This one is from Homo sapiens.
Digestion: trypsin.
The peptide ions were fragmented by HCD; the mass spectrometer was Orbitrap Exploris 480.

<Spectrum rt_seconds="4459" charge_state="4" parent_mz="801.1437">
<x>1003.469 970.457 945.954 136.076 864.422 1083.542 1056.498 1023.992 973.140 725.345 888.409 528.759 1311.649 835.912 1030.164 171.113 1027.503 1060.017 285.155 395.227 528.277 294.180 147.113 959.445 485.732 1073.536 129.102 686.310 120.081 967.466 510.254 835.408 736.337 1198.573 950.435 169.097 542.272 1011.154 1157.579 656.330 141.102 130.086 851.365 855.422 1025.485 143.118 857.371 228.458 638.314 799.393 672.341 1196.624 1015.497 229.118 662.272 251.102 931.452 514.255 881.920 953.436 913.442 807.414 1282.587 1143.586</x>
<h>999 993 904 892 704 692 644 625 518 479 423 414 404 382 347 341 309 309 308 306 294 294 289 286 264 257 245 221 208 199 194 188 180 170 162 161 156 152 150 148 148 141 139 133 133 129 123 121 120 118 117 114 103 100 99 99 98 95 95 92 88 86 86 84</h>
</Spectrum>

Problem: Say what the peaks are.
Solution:
m/z 1003.47: y17²⁺
m/z 970.46: b9
m/z 945.95: y16²⁺
m/z 136.08: immonium Y
m/z 864.42: y15²⁺
m/z 1083.54: b10
m/z 1056.50: y9
m/z 1023.99: b18²⁺
m/z 973.14: y25³⁺
m/z 725.35: y6
m/z 888.41: y7
m/z 528.76: y9²⁺
m/z 1311.65: b12
m/z 835.91: y14²⁺
m/z 1030.16: y27³⁺
m/z 171.11: b2
m/z 1060.02: y18²⁺
m/z 285.16: b3
m/z 395.23: y3
m/z 294.18: y2
m/z 147.11: y1
m/z 959.45: y8
m/z 485.73: b9²⁺
m/z 1073.54: b19²⁺
m/z 129.10: y1-H2O
m/z 686.31: PTRSED internal
m/z 120.08: immonium F
m/z 510.25: y4
m/z 169.10: PA internal
m/z 542.27: b10²⁺
m/z 1011.15: y26³⁺
m/z 1157.58: b21²⁺
m/z 656.33: b12²⁺
m/z 141.10: PA-CO internal
m/z 130.09: y1-NH3
m/z 143.12: a2
m/z 638.31: y5
m/z 1196.62: b11
m/z 229.12: DL internal
m/z 251.10: YS internal
m/z 953.44: b9-NH3

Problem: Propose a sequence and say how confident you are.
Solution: LGNPTRSEDLLDYGPFRDVPAYSQDTFK
P(correct): 99%